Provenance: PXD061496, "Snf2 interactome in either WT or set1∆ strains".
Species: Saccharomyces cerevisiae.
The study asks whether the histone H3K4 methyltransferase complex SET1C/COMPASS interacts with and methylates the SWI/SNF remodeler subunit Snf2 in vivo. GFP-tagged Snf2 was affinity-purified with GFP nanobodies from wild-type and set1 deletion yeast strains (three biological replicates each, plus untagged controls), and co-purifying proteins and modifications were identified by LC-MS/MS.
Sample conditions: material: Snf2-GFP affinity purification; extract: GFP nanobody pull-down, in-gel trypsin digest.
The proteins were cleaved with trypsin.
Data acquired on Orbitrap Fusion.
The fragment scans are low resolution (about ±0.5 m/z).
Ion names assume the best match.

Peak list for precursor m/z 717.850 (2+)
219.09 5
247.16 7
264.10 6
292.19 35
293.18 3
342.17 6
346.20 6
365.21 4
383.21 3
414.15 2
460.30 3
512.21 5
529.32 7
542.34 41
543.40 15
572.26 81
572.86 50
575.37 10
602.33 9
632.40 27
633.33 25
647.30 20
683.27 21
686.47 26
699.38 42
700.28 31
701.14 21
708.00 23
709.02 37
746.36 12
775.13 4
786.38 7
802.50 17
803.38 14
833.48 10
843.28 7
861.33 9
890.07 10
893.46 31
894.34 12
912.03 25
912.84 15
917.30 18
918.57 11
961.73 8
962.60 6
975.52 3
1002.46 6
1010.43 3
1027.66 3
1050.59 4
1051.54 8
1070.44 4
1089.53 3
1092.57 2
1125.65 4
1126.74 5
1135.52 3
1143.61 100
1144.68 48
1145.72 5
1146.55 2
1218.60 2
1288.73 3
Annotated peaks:
ion	m/z
a2	264.10
b2	292.19
y3	365.21
y4-H2O	460.30
y11++	572.26
y5	575.37
y6	632.40
b5	633.33
prec-H2O++	709.02
b7-NH3	786.38
y8	802.50
b10	1070.44
y11-H2O	1125.65
y11	1143.61
y11 13C	1144.68
b12	1288.73
Sequence: [Carbamidomethyl]-FSPEDGLGPLM[Oxidation]AK [70%]
Observed mass: 1433.685 Da